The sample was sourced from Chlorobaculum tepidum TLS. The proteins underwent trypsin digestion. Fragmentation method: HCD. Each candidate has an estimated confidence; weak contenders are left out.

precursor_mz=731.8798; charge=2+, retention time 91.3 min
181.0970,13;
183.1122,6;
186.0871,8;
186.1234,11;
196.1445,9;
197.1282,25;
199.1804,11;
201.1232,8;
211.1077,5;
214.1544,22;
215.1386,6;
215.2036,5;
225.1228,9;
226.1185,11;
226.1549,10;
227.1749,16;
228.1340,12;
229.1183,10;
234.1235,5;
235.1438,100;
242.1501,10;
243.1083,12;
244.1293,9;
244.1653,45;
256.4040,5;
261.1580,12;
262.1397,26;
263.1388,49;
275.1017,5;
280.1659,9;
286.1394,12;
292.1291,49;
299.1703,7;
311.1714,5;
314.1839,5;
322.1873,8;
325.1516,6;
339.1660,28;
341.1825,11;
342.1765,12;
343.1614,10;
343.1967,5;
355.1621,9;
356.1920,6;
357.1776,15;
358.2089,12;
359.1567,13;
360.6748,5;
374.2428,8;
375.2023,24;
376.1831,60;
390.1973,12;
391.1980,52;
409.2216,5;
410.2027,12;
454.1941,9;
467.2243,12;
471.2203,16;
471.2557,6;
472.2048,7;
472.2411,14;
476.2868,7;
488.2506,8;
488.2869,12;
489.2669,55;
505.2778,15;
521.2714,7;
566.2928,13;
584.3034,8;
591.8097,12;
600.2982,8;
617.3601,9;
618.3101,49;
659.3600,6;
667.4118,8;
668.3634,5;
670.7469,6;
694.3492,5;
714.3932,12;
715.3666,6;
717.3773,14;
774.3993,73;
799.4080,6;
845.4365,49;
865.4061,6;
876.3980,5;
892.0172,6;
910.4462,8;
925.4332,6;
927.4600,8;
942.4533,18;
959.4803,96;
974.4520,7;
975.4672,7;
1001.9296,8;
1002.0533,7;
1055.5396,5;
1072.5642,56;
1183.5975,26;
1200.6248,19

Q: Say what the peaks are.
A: y2 at 262.1397; y3 at 376.1831; y4 at 489.2669; y5 at 618.3101; y6 at 717.3773; y7 at 774.3993; y9 at 959.4803; y10 at 1072.5642; y11 at 1200.6248; b2 at 263.1388; b3 at 391.1980; y2-H2O at 244.1293; y3-NH3 at 359.1567; y4-H2O at 471.2557; y4-NH3 at 472.2411; y5-H2O at 600.2982; y9-NH3 at 942.4533; y10-NH3 at 1055.5396; y11-H2O^2+ at 591.8097; a2 at 235.1438; internal NA at 186.0871; internal VE-CO at 201.1232; internal VE-H2O at 211.1077; internal QI-CO at 214.1544; internal IN at 228.1340; internal VE at 229.1183; internal QI at 242.1501; internal NAG at 243.1083; internal GVE at 286.1394; internal YQ at 292.1291; internal INA at 299.1703; internal EIN-H2O at 339.1660; internal NAGV at 342.1765; internal IND at 343.1614; internal QIN at 356.1920; internal EIN at 357.1776; internal EIND at 472.2048

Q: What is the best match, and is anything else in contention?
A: VYQINAGVEINDK, confident